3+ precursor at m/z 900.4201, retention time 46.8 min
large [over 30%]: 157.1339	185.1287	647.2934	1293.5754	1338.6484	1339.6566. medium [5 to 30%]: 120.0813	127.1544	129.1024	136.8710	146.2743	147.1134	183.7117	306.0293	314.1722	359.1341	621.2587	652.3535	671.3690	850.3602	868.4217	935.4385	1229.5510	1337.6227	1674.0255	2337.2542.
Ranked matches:
1. ALENDPDC[Carbamidomethyl]KHLIPM[Oxidation]NPNDDSLFK	about even, 60%
Observed mass: 2698.238 Da
Peak identities: Imm-F 120.0813 | y1-H2O 129.1024 | y1 147.1134 | a2 157.1339 | b2 185.1287 | b3 314.1722 | b11^2 647.2934 | y8 935.4385 | b11 1293.5754

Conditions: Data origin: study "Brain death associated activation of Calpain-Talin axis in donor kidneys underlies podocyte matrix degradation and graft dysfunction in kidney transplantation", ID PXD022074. The sample comes from Homo sapiens. Experimental condition: run type: fraction series; material: kidney cortex biopsy, pooled; fraction: gel slice 11. The protein sample was treated with trypsin for digestion. The measurements were made on Q Exactive HF.